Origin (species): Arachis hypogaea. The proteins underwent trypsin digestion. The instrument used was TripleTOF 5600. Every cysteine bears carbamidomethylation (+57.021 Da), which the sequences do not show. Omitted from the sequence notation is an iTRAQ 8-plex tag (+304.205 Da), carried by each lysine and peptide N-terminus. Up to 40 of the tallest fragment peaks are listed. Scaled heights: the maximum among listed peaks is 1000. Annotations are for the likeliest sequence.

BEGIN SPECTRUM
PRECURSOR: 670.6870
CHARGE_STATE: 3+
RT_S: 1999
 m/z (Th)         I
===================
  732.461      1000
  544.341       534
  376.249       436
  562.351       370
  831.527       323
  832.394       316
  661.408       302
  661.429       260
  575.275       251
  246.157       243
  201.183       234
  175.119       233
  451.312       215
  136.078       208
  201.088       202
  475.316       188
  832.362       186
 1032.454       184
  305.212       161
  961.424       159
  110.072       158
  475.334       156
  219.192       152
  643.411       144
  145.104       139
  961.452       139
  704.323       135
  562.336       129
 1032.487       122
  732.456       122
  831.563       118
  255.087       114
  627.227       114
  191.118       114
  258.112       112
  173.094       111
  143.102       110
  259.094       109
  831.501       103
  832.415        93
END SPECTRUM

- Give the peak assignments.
  b3-H2O+ 544.341; b1+ 376.249; b3+ 562.351; b6+ 831.527; b4+ 661.429; y5+ 575.275; y2+ 246.157; y1+ 175.119; int(AE) 201.088; b2+ 475.316; y10+ 1032.454; whole tag 305.212; y9+ 961.424; b4-H2O+ 643.411; y6+ 704.323; b5+ 732.456; int(AE-CO) 173.094; int(EE) 259.094

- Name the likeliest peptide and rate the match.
  1) AVSVAVFAEGAEAEEAR | confident

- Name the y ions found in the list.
  y1, y2, y5, y6, y9 and y10.

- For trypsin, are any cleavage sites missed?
  No missed cleavages.